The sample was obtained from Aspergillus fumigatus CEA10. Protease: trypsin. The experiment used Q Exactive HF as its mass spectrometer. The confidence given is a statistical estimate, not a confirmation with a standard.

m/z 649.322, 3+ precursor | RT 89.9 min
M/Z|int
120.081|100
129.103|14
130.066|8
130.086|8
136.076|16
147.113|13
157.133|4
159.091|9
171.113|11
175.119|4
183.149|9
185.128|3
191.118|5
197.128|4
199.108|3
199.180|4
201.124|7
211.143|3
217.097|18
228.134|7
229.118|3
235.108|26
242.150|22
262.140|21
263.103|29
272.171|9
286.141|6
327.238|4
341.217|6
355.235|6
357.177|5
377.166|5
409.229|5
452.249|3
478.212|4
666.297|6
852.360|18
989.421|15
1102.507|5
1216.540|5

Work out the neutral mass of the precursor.
1944.944 Da, which is the difference m/z − 1.00728 multiplied by 3.

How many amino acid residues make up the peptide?
Residues: 18.

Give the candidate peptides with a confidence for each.
FDLGALLNLHGESTTDDK - 99%

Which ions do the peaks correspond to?
immonium F: 120.081
b2: 263.103
a2: 235.108
int LGA: 242.150
y2: 262.140
y8: 852.360
y9: 989.421
y1-H2O: 129.103
y1: 147.113
int LG: 171.113
y1-NH3: 130.086
int LN: 228.134
int DL-CO: 201.124
int LLN: 341.217
y6: 666.297
int LGAL: 355.235
int DLG: 286.141
y3: 377.166
y10: 1102.507
int DLGA: 357.177
y11: 1216.540
int AL-CO: 157.133
y4: 478.212
int AL: 185.128
int DL: 229.118

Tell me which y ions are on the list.
y1, y2, y3, y4, y6, y8, y9, y10 and y11.

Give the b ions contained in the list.
b2.

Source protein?
Small ribosomal subunit protein eS1 (rps1, Q4WTM9), residues 223 to 240.

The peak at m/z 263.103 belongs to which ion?
Assignment for m/z 263.103: b2, i.e. the first 2 residues (FD), charge 1+.